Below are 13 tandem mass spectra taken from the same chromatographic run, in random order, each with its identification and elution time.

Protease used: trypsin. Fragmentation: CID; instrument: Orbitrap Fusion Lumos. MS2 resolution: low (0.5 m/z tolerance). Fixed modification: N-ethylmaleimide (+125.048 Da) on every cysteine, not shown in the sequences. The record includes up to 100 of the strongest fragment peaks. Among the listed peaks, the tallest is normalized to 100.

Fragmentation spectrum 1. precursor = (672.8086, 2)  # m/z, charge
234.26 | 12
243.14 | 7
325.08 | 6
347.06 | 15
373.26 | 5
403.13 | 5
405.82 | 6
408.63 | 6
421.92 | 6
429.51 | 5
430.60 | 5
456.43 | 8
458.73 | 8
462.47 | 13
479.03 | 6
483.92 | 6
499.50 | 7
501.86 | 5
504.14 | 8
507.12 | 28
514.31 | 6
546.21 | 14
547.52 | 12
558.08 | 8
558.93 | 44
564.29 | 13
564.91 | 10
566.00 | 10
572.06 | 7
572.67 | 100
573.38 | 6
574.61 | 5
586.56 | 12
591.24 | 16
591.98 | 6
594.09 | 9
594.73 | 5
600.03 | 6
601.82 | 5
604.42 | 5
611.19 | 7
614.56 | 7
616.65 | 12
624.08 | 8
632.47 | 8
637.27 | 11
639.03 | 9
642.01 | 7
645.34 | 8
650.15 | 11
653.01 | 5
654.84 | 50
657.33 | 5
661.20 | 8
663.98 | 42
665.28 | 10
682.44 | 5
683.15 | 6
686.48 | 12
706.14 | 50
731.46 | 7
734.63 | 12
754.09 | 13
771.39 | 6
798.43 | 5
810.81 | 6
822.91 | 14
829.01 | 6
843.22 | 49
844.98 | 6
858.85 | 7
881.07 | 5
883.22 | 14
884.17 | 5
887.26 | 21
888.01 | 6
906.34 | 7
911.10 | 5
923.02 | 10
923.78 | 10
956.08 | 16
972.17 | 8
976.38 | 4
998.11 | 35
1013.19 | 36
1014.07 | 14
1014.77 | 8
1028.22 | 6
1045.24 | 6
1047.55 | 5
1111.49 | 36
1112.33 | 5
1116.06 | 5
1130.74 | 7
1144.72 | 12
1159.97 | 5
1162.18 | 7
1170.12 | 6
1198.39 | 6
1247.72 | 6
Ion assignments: 347.06: y3+; 591.24: y5+; 706.14: y6+; 843.22: y7+; 956.08: y8+; 1013.19: y9+; 507.12: y9++; 572.67: y10++; 637.27: y11++; 639.03: b6+; 754.09: b7+; 883.22: b8+; 998.11: b9+; 1111.49: b10+; 1198.39: b11+; 483.92: b5-H2O+; 663.98: parent-H2O++; 884.17: b8+ 13C; 1014.07: y9+ 13C; 1112.33: b10+ 13C
Peptide call: AEMGLHDEDISK
Confidence in the match: secure
RT (min): 15.4

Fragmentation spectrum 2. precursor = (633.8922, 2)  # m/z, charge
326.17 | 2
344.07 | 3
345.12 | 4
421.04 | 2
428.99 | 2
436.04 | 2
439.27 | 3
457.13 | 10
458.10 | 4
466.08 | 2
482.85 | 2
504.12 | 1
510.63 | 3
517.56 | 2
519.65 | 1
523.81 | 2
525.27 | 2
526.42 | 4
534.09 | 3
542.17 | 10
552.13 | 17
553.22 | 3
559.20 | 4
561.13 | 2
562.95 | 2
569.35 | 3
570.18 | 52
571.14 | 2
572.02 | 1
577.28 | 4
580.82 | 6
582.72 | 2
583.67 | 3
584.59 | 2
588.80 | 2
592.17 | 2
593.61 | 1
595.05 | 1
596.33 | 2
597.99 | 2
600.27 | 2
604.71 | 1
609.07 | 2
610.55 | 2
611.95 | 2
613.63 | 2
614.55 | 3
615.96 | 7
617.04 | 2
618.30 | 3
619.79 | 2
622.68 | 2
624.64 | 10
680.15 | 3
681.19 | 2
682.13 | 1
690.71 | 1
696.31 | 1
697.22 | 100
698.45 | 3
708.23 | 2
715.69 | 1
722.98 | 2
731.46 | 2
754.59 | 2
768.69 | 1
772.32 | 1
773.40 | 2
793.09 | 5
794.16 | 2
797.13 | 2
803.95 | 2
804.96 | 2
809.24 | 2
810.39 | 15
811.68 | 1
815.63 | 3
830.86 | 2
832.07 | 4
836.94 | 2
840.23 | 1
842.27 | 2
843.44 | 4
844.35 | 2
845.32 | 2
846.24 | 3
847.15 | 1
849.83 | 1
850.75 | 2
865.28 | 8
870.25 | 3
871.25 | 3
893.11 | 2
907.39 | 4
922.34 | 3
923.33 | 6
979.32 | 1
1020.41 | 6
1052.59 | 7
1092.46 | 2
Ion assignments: 345.12: y3+; 697.22: y7+; 810.39: y8+; 923.33: y9+; 1052.59: y10+; 344.07: b3+; 457.13: b4+; 570.18: b5+; 809.24: b8+; 922.34: b9+; 326.17: b3-H2O+; 552.13: b5-H2O+; 542.17: a5+; 624.64: parent-H2O++; 553.22: b5-H2O+ 13C; 571.14: b5+ 13C
Peptide call: LTELLPAALGIR
Confidence in the match: secure
RT (min): 99.3

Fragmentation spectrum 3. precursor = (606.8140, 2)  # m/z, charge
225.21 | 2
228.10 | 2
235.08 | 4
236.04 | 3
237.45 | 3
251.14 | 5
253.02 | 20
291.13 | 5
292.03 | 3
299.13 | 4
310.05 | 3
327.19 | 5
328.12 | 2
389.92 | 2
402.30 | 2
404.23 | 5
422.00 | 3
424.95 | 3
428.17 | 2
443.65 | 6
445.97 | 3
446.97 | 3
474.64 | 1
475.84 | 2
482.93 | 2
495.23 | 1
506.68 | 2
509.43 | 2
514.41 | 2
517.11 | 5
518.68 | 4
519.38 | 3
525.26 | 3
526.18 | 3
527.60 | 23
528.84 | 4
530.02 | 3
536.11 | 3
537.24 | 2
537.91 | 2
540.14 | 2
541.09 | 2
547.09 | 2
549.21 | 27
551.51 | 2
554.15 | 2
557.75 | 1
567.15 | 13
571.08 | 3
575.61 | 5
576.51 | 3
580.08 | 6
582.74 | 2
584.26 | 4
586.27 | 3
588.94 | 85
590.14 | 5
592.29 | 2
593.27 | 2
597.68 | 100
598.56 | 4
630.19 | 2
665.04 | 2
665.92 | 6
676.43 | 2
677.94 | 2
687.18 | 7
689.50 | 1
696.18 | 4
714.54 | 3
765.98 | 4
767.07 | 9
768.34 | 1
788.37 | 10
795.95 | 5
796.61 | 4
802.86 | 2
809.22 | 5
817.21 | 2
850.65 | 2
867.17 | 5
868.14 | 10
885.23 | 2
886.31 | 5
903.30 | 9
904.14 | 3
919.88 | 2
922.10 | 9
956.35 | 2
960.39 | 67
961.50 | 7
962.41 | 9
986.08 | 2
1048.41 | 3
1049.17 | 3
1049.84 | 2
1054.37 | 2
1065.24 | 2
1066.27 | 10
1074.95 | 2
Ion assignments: 404.23: y4+; 517.11: y5+; 687.18: y7+; 788.37: y8+; 903.30: y9+; 960.39: y10+; 549.21: y11++; 253.02: b2+; 310.05: b3+; 424.95: b4+; 696.18: b7+; 809.22: b8+; 922.10: b9+; 1066.27: b11+; 885.23: y9-H2O+; 886.31: y9-NH3+; 1048.41: b11-H2O+; 597.68: parent-H2O++; 961.50: y10+ 13C
Peptide call: DHGDTGILLGSK
Confidence in the match: secure
RT (min): 21.5

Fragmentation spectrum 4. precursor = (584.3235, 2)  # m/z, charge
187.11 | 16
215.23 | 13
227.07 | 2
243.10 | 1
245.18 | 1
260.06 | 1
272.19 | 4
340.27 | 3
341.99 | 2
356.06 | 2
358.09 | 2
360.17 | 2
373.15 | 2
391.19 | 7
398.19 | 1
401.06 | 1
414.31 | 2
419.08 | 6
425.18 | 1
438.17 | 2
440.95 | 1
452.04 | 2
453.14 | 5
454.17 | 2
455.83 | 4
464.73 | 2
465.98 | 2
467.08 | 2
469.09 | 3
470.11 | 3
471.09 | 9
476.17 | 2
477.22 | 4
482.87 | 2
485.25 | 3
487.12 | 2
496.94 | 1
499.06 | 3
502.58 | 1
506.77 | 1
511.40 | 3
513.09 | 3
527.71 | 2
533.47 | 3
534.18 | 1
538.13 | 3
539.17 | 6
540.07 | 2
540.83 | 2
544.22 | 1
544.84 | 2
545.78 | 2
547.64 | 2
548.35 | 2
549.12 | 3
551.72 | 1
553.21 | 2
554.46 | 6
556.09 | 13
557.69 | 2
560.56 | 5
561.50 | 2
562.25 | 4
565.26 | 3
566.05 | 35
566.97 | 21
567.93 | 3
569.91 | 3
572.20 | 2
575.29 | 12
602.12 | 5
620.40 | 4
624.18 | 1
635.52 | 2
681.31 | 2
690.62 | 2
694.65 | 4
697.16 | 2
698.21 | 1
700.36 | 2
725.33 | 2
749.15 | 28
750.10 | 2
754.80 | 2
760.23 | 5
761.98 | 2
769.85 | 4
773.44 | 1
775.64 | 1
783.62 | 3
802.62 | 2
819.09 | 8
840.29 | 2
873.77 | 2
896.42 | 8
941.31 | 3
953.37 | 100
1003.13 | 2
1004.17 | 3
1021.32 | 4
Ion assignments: 487.12: y4+; 602.12: y5+; 749.15: y6+; 896.42: y7+; 953.37: y8+; 215.23: b2+; 272.19: b3+; 419.08: b4+; 566.05: b5+; 1021.32: b9+; 187.11: a2+; 391.19: a4+; 575.29: parent-H2O++; 750.10: y6+ 13C
Peptide call: TLGFFDNLLK
Confidence in the match: secure
RT (min): 108.3

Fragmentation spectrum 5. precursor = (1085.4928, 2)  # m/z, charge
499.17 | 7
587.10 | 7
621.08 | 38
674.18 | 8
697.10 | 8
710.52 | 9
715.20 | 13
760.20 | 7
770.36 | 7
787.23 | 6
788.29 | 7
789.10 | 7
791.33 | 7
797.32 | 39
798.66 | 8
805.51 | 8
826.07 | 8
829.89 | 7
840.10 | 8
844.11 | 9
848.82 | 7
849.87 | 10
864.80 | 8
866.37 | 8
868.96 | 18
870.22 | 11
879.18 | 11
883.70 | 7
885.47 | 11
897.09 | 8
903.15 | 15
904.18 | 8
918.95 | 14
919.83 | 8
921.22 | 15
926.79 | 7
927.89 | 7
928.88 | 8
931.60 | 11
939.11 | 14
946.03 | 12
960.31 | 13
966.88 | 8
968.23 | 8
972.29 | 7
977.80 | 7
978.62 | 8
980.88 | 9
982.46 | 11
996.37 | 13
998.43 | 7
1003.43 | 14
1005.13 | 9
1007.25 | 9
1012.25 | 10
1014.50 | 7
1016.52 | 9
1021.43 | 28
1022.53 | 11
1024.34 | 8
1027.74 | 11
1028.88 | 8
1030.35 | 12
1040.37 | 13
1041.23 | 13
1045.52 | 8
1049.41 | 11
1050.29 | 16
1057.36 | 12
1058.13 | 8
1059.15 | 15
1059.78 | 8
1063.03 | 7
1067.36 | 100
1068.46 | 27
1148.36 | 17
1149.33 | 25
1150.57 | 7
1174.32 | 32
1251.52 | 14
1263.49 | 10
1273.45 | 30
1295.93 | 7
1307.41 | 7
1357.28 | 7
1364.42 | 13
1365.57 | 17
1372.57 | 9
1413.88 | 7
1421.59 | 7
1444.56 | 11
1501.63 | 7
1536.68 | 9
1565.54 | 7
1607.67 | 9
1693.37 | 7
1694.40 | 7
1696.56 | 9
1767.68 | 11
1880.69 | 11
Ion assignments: 587.10: y5+; 715.20: y6+; 844.11: y7+; 1059.15: y9+; 1174.32: y10+; 1273.45: y11+; 1372.57: y12+; 1501.63: y13+; 897.09: b7+; 996.37: b8+; 1696.56: b14+; 1767.68: b15+; 1880.69: b16+; 697.10: y6-H2O+; 879.18: b7-H2O+; 1565.54: b13-H2O+; 968.23: a8+
Peptide call: YYGGCEVVDQSEQIAIDR
Confidence in the match: secure
RT (min): 80.4

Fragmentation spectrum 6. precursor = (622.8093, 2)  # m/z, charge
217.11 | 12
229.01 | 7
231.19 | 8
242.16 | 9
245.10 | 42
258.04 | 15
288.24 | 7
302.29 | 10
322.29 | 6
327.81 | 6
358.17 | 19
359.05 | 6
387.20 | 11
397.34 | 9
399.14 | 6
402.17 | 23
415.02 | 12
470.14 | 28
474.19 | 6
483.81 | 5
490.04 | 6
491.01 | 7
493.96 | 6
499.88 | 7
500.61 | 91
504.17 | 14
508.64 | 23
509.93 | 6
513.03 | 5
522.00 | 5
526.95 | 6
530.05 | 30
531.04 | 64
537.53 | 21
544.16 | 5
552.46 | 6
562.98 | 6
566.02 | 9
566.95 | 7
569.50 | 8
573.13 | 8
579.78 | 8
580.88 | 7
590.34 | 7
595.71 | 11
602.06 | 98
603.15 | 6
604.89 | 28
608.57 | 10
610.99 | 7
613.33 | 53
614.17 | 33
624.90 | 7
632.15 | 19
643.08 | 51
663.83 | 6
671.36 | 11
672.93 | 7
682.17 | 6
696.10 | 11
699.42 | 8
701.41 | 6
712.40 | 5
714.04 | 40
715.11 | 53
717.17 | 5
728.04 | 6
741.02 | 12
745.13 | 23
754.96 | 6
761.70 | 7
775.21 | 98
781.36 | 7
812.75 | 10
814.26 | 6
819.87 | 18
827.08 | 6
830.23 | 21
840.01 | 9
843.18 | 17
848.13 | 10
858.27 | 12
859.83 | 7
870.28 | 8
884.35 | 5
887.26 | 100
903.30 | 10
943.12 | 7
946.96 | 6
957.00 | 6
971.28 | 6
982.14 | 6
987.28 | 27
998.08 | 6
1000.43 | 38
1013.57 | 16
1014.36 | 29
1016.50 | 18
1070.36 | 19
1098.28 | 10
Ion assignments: 402.17: y3+; 531.04: y4+; 602.06: y5+; 715.11: y6+; 830.23: y7+; 887.26: y8+; 1000.43: y9+; 500.61: y9++; 245.10: b2+; 415.02: b4+; 530.05: b5+; 643.08: b6+; 714.04: b7+; 843.18: b8+; 1070.36: b10+; 870.28: y8-NH3+; 696.10: b7-H2O+; 358.17: b3+ or y6++; 613.33: parent-H2O++; 603.15: y5+ 13C
Peptide call: DELGDLAENLR
Confidence in the match: secure
RT (min): 69.8

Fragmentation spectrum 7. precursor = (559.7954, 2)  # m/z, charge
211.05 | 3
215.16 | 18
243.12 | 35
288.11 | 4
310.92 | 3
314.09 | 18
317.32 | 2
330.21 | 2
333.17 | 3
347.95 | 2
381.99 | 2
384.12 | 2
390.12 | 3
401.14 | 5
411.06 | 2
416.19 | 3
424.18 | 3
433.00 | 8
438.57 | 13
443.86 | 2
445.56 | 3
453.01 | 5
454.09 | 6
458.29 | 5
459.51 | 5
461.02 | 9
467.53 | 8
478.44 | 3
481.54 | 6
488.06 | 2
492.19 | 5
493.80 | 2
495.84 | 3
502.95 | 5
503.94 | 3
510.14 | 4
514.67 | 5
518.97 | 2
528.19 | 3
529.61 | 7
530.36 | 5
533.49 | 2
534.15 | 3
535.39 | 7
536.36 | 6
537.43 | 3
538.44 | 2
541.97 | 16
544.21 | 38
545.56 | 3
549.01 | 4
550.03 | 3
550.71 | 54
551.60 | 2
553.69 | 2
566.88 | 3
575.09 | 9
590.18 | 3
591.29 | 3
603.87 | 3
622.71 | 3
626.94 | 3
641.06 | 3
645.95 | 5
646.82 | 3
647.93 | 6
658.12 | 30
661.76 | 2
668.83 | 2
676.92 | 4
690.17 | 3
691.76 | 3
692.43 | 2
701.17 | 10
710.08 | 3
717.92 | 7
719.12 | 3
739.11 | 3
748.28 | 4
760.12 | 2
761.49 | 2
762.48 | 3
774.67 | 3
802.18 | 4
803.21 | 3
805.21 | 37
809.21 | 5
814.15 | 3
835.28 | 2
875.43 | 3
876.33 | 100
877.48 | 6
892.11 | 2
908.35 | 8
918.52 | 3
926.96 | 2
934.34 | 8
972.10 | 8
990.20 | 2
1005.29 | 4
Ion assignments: 333.17: y3+; 390.12: y4+; 544.21: y6+; 658.12: y7+; 805.21: y8+; 876.33: y9+; 438.57: y9++; 1005.29: y10+; 243.12: b2+; 314.09: b3+; 461.02: b4+; 575.09: b5+; 701.17: a7+; 215.16: a2+ or y5-H2O++; 550.71: parent-H2O++; 877.48: y9+ 13C
Peptide call: LEAFNPGGSVK
Confidence in the match: secure
RT (min): 27.9

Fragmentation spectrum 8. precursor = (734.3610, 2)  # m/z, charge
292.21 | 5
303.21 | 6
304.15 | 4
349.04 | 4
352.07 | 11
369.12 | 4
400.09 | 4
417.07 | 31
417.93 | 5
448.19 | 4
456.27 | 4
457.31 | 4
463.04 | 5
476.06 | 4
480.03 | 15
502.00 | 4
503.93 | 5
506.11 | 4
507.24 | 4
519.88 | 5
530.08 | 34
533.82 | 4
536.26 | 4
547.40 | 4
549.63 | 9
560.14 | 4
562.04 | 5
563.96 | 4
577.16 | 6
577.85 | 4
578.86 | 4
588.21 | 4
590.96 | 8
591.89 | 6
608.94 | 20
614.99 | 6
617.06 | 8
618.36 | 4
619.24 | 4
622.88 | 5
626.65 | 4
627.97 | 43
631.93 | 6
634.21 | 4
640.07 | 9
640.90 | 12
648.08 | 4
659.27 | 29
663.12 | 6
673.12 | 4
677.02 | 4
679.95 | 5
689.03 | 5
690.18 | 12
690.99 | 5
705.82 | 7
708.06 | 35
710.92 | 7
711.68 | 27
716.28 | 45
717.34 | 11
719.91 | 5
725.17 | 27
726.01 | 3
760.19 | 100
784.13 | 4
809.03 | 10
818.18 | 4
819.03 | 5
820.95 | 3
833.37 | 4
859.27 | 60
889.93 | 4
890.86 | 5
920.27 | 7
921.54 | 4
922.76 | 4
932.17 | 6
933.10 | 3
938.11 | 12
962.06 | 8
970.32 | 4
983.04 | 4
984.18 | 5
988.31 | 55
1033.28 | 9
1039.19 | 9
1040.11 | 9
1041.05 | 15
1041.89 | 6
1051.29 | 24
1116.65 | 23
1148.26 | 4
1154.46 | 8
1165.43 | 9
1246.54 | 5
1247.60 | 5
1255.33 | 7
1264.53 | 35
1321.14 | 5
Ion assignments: 417.07: y4+; 530.08: y5+; 659.27: y6+; 760.19: y7+; 859.27: y8+; 988.31: y9+; 640.07: y11++; 352.07: b3+; 480.03: b4+; 608.94: b5+; 708.06: b6+; 809.03: b7+; 938.11: b8+; 1051.29: b9+; 1165.43: b10+; 1264.53: b11+; 400.09: y4-NH3+; 970.32: y9-H2O+; 549.63: y10-H2O++; 463.04: b4-NH3+; 590.96: b5-H2O+; 690.18: b6-H2O+; 920.27: b8-H2O+; 1033.28: b9-H2O+; 1148.26: b10-NH3+; 725.17: parent-H2O++; 417.93: y4+ 13C
Peptide call: MGYQEVTELNVGK
Confidence in the match: secure
RT (min): 52.2

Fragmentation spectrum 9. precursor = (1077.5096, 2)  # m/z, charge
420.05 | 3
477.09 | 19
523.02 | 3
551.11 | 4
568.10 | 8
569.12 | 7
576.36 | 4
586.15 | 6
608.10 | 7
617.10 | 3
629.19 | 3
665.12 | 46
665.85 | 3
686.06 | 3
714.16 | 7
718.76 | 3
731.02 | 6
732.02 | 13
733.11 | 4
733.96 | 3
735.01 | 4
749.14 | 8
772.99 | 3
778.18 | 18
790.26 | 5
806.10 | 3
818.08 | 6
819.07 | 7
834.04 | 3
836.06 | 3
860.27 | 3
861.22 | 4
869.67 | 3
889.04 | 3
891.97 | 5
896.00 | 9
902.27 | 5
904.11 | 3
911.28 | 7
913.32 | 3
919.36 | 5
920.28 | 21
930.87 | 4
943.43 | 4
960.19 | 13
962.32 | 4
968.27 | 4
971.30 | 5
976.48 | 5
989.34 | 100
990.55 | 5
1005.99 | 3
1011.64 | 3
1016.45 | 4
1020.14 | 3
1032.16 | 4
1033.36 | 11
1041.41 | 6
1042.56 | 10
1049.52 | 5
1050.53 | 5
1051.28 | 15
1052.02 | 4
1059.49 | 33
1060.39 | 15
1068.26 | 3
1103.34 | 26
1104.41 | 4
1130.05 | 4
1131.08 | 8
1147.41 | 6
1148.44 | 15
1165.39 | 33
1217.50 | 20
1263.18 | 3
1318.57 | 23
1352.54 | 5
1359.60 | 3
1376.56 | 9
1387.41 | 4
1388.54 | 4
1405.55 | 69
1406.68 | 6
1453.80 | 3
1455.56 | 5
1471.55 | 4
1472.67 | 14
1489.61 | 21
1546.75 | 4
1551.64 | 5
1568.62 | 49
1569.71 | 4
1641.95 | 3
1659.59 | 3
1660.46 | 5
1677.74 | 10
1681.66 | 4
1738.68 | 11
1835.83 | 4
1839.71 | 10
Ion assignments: 420.05: y4+; 477.09: y5+; 608.10: y6+; 665.12: y7+; 778.18: y8+; 989.34: y10+; 1103.34: y11+; 1217.50: y12+; 1318.57: y13+; 1405.55: y14+; 1568.62: y15+; 1681.66: y16+; 1738.68: y17+; 1839.71: y18+; 586.15: b6+; 749.14: b7+; 1051.28: b10+; 1165.39: b11+; 1376.56: b13+; 1489.61: b14+; 1546.75: b15+; 1677.74: b16+; 1835.83: b18+; 971.30: y10-H2O+; 1387.41: y14-H2O+; 1388.54: y14-NH3+; 1551.64: y15-NH3+; 568.10: b6-H2O+; 919.36: b9-H2O+; 920.28: b9-NH3+; 1033.36: b10-H2O+; 1147.41: b11-H2O+; 1148.44: b11-NH3+; 1471.55: b14-H2O+; 1472.67: b14-NH3+; 1659.59: b16-H2O+; 1104.41: y11+ 13C; 1406.68: y14+ 13C; 1569.71: y15+ 13C
Peptide call: NSITGLYSTNNPNLGMGTGDK
Confidence in the match: secure
RT (min): 63.4

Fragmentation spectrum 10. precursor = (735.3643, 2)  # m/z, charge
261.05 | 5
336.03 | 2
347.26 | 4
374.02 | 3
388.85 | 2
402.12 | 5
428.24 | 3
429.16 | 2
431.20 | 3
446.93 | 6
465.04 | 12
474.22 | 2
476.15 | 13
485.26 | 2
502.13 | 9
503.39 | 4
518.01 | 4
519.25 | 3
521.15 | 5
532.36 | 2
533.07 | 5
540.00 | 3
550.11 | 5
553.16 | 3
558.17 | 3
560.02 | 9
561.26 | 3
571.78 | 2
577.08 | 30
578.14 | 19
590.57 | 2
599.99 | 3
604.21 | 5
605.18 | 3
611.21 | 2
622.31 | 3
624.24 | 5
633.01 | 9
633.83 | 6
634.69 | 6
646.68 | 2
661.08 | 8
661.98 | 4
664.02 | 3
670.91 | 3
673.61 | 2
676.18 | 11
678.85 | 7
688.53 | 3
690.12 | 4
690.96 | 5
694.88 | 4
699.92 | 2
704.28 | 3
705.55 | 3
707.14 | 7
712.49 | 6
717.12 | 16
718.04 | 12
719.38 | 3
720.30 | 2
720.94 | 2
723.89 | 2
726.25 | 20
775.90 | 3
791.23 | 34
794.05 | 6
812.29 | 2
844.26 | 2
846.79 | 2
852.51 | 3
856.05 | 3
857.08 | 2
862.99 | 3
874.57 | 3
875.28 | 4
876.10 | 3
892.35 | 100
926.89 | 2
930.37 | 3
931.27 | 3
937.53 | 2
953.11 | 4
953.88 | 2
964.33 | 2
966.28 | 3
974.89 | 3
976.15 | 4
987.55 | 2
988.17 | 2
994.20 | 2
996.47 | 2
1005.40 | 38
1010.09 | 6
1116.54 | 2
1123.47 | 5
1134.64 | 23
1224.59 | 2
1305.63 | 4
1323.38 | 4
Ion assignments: 476.15: y4+; 577.08: y5+; 676.18: y6+; 791.23: y7+; 892.35: y8+; 1005.40: y9+; 1134.64: y10+; 633.01: y11++; 336.03: b3+; 465.04: b4+; 994.20: b9+; 1123.47: b10+; 1323.38: b12+; 1116.54: y10-H2O+; 661.08: b6-H2O+; 550.11: a5+; 560.02: b5-H2O+ or y5-NH3+; 726.25: parent-H2O++; 661.98: b6-H2O+ 13C
Peptide call: FGMELTDVTETVK
Confidence in the match: secure
RT (min): 78.1

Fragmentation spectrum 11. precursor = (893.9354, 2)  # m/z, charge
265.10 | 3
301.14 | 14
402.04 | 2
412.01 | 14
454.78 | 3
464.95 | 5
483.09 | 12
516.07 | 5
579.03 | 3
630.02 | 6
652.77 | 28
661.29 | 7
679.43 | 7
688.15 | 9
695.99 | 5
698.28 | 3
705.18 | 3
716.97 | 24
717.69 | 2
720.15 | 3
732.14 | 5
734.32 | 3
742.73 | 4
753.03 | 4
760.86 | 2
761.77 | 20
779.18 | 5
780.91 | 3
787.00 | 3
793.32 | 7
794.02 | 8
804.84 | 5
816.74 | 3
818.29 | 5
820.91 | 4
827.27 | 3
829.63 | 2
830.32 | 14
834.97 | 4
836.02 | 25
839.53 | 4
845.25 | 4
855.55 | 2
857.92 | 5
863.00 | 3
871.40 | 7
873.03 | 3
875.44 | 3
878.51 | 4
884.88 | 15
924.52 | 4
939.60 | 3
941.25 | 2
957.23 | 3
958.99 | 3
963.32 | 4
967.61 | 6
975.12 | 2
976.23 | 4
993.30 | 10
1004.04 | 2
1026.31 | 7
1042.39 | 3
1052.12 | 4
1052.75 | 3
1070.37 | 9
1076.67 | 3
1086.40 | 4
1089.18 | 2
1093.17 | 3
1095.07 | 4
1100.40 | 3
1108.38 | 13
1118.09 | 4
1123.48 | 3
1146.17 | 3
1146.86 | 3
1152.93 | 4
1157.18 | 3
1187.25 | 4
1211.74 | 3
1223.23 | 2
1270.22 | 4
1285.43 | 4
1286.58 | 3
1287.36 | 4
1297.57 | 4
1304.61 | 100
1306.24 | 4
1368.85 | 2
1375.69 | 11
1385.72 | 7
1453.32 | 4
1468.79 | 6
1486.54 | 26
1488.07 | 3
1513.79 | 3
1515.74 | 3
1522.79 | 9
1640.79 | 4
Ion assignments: 301.14: y3+; 402.04: y4+; 516.07: y5+; 716.97: y7+; 830.32: y8+; 993.30: y9+; 1108.38: y10+; 1304.61: y12+; 652.77: y12++; 1375.69: y13+; 688.15: y13++; 1522.79: y14+; 761.77: y14++; 265.10: b2+; 412.01: b3+; 483.09: b4+; 957.23: b8+; 1070.37: b9+; 1486.54: b13+; 1640.79: b15+; 464.95: b4-H2O+; 661.29: b6-H2O+; 884.88: parent-H2O++
Peptide call: TYFAPVDYISNNTPGK
Confidence in the match: secure
RT (min): 74.7

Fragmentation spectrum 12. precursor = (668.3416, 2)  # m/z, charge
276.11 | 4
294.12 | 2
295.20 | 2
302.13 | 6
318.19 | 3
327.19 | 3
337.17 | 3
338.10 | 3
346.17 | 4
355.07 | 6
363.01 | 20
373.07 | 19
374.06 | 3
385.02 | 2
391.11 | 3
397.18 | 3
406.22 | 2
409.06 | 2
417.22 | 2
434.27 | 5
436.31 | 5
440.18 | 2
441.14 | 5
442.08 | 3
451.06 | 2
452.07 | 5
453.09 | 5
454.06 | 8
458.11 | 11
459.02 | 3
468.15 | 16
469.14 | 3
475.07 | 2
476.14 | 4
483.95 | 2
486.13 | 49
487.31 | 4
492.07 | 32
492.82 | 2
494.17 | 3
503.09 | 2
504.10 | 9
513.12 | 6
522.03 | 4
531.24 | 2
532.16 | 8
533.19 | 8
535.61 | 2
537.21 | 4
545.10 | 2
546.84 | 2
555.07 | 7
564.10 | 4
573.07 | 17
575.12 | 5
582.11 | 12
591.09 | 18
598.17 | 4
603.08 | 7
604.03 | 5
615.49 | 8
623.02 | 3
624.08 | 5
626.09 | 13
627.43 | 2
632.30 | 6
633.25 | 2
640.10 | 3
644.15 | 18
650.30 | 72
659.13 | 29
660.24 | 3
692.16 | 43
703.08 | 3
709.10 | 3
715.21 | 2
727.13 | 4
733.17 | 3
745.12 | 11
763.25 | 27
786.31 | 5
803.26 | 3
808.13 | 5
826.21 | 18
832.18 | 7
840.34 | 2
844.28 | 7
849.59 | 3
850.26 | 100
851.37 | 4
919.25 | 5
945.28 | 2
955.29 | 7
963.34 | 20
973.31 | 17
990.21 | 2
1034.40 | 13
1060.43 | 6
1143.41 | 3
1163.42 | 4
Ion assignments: 276.11: y2+; 363.01: y3+; 492.07: y4+; 591.09: y5+; 692.16: y6+; 763.25: y7+; 850.26: y8+; 963.34: y9+; 1034.40: y10+; 1163.42: y11+; 582.11: y11++; 373.07: b4+; 486.13: b5+; 644.15: b7+; 745.12: b8+; 844.28: b9+; 973.31: b10+; 1060.43: b11+; 475.07: y4-NH3+; 355.07: b4-H2O+; 468.15: b5-H2O+; 555.07: b6-H2O+; 626.09: b7-H2O+; 727.13: b8-H2O+; 826.21: b9-H2O+; 955.29: b10-H2O+; 1143.41: b12-H2O+; 458.11: a5+; 659.13: parent-H2O++; 374.06: b4+ 13C; 469.14: b5-H2O+ 13C; 487.31: b5+ 13C; 851.37: y8+ 13C
Peptide call: TAEAISATVESTR
Confidence in the match: secure
RT (min): 21.8

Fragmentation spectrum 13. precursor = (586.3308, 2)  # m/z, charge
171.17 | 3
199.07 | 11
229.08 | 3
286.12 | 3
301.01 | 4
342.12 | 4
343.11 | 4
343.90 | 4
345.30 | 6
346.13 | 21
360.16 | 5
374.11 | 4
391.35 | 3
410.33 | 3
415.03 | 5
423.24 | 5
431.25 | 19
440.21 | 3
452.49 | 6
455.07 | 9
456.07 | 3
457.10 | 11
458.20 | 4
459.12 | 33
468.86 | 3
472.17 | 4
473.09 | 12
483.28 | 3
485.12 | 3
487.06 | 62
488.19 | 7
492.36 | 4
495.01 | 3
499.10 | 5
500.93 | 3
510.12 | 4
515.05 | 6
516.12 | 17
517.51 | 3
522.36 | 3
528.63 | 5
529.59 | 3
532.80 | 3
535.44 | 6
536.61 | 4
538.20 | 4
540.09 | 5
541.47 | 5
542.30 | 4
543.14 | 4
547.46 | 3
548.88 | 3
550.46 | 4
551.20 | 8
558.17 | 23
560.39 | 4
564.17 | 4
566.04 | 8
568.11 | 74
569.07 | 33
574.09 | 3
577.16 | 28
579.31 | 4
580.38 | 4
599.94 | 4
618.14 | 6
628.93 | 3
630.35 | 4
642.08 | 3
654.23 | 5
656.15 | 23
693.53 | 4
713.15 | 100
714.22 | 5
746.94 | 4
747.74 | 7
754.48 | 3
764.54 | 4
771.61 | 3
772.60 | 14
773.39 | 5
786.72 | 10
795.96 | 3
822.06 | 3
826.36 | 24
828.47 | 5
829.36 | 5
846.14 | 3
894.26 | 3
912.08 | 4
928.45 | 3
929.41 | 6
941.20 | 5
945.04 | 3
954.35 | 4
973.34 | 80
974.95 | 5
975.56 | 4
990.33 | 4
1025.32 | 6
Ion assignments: 656.15: y5+; 713.15: y6+; 826.36: y7+; 973.34: y8+; 487.06: y8++; 199.07: b2+; 346.13: b3+; 459.12: b4+; 516.12: b5+; 954.35: b8+; 1025.32: b9+; 431.25: a4+; 577.16: parent-H2O++; 714.22: y6+ 13C
Peptide call: VVFLGPCIAK
Confidence in the match: secure
RT (min): 83.4